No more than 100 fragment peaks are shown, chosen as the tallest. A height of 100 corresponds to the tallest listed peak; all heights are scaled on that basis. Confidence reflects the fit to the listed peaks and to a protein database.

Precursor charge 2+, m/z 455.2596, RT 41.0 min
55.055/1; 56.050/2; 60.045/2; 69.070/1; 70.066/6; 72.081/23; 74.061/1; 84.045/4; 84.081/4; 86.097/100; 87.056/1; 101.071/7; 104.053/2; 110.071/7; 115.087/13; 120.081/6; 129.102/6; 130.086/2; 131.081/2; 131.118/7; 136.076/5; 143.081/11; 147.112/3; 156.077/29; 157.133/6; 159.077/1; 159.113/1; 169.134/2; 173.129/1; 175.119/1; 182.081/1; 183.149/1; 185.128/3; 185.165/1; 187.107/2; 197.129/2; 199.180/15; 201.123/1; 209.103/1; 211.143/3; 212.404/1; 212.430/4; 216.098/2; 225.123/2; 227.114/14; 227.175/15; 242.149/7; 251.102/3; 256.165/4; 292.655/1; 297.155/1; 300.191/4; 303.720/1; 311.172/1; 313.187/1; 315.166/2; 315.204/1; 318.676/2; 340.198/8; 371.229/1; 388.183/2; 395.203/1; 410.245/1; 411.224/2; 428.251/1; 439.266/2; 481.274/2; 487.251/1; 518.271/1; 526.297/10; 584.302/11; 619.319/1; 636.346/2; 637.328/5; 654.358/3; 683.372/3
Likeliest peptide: AALQSVLAH
Estimated probability: 99%
Modified residues: none; Molecular formula: C40H68N12O12; Monoisotopic mass: 908.5080 Da; Share of listed intensity explained: 68%; Cleavages seen: 7 of 8; Species: Fructobacillus tropaeoli; Peptide ends: one end was not made by the enzyme; Order not fixed by the main ion series: none
Peak annotations:
  156.077 y1
  227.114 y2
  340.198 y3
  439.266 y4
  526.297 y5
  654.358 y6
  143.081 b2
  256.165 b3
  209.103 y2-H2O
  636.346 y6-H2O
  637.328 y6-NH3
  318.676 y6-H2O^2+
  411.224 y8-NH3^2+
  115.087 a2
  157.133 int(AL-CO)
  159.113 int(SV-CO)
  185.128 int(AL)
  187.107 int(SV)
  216.098 int(QS)
  242.149 int(LQ)
  297.155 int(QSV-H2O)
  300.191 int(SVL)
  313.187 int(ALQ)
  315.166 int(QSV)
  371.229 int(SVLA)
  428.251 int(LQSV)
  60.045 S immonium
  72.081 V immonium
  84.045 Q-NH3 immonium
  86.097 L/I immonium
  101.071 Q immonium
  110.071 H immonium

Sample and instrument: The sample was prepared from Fructobacillus tropaeoli. The sample: strain: CRL 2034; material: cell-free extract; medium: MRSf; time: 24 h growth; extract: size-exclusion chromatography selenium peak fraction, trypsin digest. Peptides were generated by digestion with trypsin. Acquisition details: instrument Q Exactive HF, fragmentation HCD.